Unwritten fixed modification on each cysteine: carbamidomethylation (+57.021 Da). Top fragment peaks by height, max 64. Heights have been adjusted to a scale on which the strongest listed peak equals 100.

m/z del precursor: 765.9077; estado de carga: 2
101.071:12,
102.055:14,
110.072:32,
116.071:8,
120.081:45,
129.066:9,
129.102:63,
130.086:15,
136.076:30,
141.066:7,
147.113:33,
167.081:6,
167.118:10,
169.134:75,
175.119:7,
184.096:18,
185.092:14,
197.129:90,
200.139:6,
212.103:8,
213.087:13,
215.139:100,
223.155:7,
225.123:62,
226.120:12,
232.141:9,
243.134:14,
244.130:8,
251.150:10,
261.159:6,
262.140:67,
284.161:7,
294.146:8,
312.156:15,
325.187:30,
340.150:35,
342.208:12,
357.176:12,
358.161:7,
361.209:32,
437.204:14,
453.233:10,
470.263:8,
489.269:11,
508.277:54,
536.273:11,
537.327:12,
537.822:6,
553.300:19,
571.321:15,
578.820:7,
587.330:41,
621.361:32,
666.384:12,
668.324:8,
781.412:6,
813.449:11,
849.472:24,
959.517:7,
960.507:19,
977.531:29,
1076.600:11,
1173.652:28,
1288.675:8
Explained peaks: y1+ +K at 147.113 | y2+ +D at 262.140 | y3+ +V at 361.209 | y4+ +F at 508.277 | y5+ +L at 621.361 | y6+ +K[Succinyl] at 849.472 | y7+ +Q at 977.531 | y7++ at 489.269 | y8+ +V at 1076.600 | y9+ +P at 1173.652 | y9++ at 587.330 | y10+ +D at 1288.675 | b2+ +EL at 243.134 | b3+ +D at 358.161 | y1-H2O+ at 129.102 | y1-NH3+ at 130.086 | y2-H2O+ at 244.130 | y7-H2O+ at 959.517 | y7-NH3+ at 960.507 | y9-NH3++ at 578.820 | b2-H2O+ at 225.123 | b3-H2O+ at 340.150 | b4-H2O+ at 437.204 | b5-H2O+ at 536.273 | a1+ at 102.055 | a2+ at 215.139 | PV-CO internal at 169.134 | DP-CO internal at 185.092 | PV internal at 197.129 | DP internal at 213.087 | LF internal at 261.159 | DPV internal at 312.156 | PVQ internal at 325.187 | QK[Succinyl] internal at 357.176 | QK[Succinyl]L internal at 470.263 | PVQK[Succinyl] internal at 553.300 | PVQK[Succinyl]L internal at 666.384 | PVQK[Succinyl]LF internal at 813.449 | imm Q at 101.071 | imm F at 120.081
Possible identities:
1. ELDPVQK[Succinyl]LFVDK - 0.99
Modified residues: succinylation on K7
Monoisotopic mass: 1529.7977 Da
Explained intensity: 81%
Bonds covered: 10 of 11
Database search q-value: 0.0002
Observed mass: 1529.801 Da
Stretches of unproven order: E1-L2

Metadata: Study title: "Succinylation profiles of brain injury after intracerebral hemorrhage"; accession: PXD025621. This sample is of Mus musculus origin. Sample details: strain: C57BL/6; material: brain tissue; treatment: sham (saline injection); time: 3 days after surgery; extract: succinyllysine-enriched peptides. For digestion, trypsin was used. MS2 spectra: HCD, acquired on Q Exactive HF.